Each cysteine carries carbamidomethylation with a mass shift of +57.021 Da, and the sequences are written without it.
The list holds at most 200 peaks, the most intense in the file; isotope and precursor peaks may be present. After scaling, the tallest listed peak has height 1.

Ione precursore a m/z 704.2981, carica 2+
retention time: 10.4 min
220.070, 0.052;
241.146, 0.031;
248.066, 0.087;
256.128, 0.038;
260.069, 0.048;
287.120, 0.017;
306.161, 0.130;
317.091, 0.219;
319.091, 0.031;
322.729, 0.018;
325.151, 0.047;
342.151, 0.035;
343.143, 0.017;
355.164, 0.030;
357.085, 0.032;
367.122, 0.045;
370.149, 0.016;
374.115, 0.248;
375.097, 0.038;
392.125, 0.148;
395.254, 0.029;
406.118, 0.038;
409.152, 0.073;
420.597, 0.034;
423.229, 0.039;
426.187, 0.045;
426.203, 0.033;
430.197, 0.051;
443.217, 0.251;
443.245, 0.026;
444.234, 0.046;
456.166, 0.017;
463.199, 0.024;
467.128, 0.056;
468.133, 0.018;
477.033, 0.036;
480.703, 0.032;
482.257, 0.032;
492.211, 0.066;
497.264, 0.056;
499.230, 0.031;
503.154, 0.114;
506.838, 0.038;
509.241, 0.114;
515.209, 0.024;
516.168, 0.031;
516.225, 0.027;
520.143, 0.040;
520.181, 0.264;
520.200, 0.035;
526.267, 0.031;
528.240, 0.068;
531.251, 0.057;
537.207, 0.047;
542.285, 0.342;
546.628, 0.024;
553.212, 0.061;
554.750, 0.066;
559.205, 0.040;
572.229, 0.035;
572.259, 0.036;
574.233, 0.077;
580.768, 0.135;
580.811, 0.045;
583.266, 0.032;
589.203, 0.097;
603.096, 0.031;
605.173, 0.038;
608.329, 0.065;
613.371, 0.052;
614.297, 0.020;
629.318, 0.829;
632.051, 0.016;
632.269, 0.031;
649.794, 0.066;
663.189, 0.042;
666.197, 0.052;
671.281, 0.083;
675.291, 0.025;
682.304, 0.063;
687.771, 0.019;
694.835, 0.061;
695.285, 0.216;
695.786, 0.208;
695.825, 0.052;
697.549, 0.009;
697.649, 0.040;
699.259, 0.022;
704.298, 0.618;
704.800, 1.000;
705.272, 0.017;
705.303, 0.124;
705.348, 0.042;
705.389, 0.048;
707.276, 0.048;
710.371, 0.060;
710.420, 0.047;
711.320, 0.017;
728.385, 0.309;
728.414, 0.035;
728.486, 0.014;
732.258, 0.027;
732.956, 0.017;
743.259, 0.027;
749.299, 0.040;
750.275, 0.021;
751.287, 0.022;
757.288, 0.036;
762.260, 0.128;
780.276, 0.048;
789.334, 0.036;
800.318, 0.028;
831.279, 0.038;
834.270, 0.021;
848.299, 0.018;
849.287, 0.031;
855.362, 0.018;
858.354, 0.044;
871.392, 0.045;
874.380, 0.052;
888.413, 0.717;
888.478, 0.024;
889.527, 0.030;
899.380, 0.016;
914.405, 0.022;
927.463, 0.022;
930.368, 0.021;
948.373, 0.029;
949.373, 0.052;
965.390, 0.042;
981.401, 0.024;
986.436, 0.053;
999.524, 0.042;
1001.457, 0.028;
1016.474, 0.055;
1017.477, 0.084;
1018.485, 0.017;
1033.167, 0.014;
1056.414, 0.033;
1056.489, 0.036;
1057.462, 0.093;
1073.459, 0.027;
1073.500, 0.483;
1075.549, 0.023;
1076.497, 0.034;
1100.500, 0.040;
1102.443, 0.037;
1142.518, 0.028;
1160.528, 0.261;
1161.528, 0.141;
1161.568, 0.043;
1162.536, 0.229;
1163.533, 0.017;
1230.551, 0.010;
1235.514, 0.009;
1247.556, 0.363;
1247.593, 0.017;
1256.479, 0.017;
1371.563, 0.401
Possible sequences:
1. CSSGQCVSVHMR: confident, 99%
Modified residues: only the fixed ones | Calculated monoisotopic mass: 1406.5853 Da | Intensity explained: 60% | Bond coverage: 10 of 11
Interpreted peaks:
248.066: b(2)
306.161: y(2)
317.091: b(3)-H2O
374.115: b(4)-H2O
392.125: b(4)
426.187: y(3)-NH3
443.217: y(3)
503.154: b(5)-NH3
520.181: b(5)
528.240: y(9)-H2O²⁺
542.285: y(4)
572.259: y(10)-NH3²⁺
580.768: y(10)²⁺
629.318: y(5)
663.189: b(6)-NH3
695.285: p-H2O²⁺
695.786: p-H2O²⁺ 13C
704.298: p²⁺
704.800: p²⁺ 13C
705.303: p²⁺ 13C2
710.371: y(6)-H2O
728.385: y(6)
762.260: b(7)-NH3
848.299: b(8)-H2O
849.287: b(8)-NH3
871.392: y(7)-NH3
888.413: y(7)
965.390: b(9)
1016.474: y(8)
1073.500: y(9)
1102.443: b(10)
1142.518: y(10)-H2O
1160.528: y(10)
1161.528: y(10) 13C
1247.556: y(11)

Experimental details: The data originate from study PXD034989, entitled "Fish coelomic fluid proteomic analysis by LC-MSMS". Protease used: trypsin. The instrument used was timsTOF Pro.